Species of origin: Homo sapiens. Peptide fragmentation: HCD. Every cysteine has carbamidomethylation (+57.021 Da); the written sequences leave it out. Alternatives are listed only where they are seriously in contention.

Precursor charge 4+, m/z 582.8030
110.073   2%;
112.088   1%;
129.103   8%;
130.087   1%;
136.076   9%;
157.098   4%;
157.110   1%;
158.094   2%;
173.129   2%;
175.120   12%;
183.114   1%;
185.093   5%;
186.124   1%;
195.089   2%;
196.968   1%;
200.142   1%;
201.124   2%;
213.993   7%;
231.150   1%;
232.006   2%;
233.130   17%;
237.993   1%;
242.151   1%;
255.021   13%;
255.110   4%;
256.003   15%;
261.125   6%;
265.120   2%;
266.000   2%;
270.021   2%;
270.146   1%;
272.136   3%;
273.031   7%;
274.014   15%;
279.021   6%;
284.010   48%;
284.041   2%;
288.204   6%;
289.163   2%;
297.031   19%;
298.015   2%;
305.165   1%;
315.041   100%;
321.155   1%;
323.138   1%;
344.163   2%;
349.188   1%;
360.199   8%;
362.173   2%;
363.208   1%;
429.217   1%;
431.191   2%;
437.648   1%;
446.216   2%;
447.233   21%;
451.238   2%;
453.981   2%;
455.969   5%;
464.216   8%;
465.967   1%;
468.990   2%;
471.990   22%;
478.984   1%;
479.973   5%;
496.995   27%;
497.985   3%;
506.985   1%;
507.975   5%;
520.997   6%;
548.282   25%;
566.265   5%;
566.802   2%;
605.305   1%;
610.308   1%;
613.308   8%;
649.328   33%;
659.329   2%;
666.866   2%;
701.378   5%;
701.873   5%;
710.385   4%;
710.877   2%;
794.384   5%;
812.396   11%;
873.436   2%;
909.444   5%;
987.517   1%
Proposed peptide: RGHLSRPEAQSLSPYTTSANR (confidence 0.99)
Modified residues: none
Calculated mass: 2327.1731 Da
Precursor mass error: +4.2 ppm
Bond coverage: 10 of 20
Precursor neutral mass: 2327.183 Da
Peak annotations:
175.12  y1
289.16  y2
360.20  y3
447.23  y4
548.28  y5
649.33  y6
812.40  y7
909.44  y8
566.80  b10 2+
666.87  b12 2+
710.39  b13 2+
157.11  y1-H2O
158.09  y1-NH3
272.14  y2-NH3
429.22  y4-H2O
794.38  y7-H2O
446.22  y8-H2O 2+
987.52  b9-NH3
701.38  b13-H2O 2+
701.87  b13-NH3 2+
344.16  internal-PYT-H2O
362.17  internal-PYT
110.07  imm. H
112.09  imm. R-NH3
136.08  imm. Y